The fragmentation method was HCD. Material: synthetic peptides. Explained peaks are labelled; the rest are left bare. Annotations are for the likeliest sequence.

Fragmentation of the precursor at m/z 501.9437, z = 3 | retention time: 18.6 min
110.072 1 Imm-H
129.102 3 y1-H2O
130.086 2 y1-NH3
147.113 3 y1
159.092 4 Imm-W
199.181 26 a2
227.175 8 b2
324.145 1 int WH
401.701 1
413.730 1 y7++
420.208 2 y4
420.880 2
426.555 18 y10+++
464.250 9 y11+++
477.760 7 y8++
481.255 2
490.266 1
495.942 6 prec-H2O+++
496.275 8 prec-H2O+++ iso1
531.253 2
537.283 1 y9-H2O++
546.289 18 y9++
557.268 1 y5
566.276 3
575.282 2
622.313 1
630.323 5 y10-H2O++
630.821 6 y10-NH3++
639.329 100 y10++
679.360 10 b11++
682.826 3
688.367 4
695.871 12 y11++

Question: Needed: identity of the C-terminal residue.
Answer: Residue: lysine (K).

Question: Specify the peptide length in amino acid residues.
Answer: The peptide has 12 residues.

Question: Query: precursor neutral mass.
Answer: The m/z less the proton mass (1.00728), all multiplied by 3, is 1502.809 Da.

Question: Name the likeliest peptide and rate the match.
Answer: LIWHQRLHSGEK (confidence 0.99)